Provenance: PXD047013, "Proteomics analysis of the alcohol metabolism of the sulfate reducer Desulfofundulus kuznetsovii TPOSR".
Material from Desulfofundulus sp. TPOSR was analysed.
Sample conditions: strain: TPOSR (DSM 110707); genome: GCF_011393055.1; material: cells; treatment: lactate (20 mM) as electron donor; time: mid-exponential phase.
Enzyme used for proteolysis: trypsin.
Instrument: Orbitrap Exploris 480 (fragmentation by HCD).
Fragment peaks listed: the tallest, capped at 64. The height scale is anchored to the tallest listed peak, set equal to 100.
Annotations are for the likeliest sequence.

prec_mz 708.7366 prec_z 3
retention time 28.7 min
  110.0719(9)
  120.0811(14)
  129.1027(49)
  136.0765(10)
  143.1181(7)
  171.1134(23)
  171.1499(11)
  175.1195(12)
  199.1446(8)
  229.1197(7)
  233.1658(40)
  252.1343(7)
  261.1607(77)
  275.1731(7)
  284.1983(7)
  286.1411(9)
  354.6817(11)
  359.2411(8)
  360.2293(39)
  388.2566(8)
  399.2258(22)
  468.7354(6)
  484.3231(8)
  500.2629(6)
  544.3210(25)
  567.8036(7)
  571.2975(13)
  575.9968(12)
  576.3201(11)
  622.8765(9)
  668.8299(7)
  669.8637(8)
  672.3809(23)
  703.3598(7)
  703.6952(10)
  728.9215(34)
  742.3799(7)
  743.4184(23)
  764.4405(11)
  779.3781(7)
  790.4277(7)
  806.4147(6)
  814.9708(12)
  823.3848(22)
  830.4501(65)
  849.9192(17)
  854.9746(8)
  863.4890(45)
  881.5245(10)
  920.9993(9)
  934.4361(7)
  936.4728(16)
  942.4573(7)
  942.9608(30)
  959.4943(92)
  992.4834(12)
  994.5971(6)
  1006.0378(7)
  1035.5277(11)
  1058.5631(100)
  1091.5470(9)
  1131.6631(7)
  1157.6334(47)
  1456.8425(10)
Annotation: 275.1731 y2 +QK; 388.2566 y3 +L; 881.5245 y8; 994.5971 y9 +L; 1131.6631 y10 +H; 622.8765 y11++ +I; 1456.8425 y13 +PD; 728.9215 y13++; 764.4405 y14++ +A; 814.9708 y15++ +T; 863.4890 y16++ +P; 920.9993 y17++ +D; 171.1134 b2 +LG; 284.1983 b3 +L; 399.2258 b4 +D; 129.1027 y1-H2O; 854.9746 y16-NH3++; 143.1181 a2; 286.1411 int(GLD); 576.3201 int(PDIHL); 110.0719 imm(H)
Best candidate: LGLDPTAPDIHLGHTVVLQK
P(correct): 0.99
Other possibilities: n/a
Modified residues: none | Elemental formula: C96H158N26O28 | Monoisotopic mass: 2123.1739 Da | Matched intensity: 26% | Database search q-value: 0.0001 | Residues whose order the peaks leave open: L1-G2, P8-D9, G13-V17, Q19-K20